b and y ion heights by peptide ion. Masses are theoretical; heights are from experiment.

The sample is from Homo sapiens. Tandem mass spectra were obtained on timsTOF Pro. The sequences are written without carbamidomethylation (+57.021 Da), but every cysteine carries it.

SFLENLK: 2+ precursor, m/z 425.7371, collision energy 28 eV
260.197 <49%> [y2]
374.240 <91%> [y3]
503.282 <29%> [y4]
616.366 <100%> [y5]
763.435 <38%> [y6]

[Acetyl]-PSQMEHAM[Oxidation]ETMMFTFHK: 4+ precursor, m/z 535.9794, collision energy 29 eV
284.172 <37%> [y2]
431.240 <63%> [y3]
485.691 <76%> [b8++]
532.288 <56%> [y4]
550.213 <86%> [b9++]
666.257 <39%> [b11++]
679.356 <100%> [y5]
752.303 <37%> [b6]
810.397 <54%> [y6]
970.376 <48%> [b8]
1001.420 <65%> [y16++]
1200.466 <32%> [b10]

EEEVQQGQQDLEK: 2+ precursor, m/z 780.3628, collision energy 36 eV
259.092 <47%> [b2]
276.155 <72%> [y2]
388.135 <100%> [b3]
389.239 <37%> [y3]
487.203 <26%> [b4]
504.266 <46%> [y4]
615.262 <41%> [b5]
632.325 <21%> [y5]
743.321 <72%> [b6]
760.384 <31%> [y6]
817.405 <78%> [y7]
928.401 <72%> [b8]
945.464 <27%> [y8]
1073.522 <23%> [y9]
1171.486 <27%> [b10]
1172.591 <28%> [y10]
1301.633 <26%> [y11]

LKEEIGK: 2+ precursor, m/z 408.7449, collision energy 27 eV
317.218 <25%> [y3]
371.229 <32%> [b3]
446.261 <27%> [y4]
500.271 <40%> [b4]
575.304 <100%> [y5]
703.398 <44%> [y6]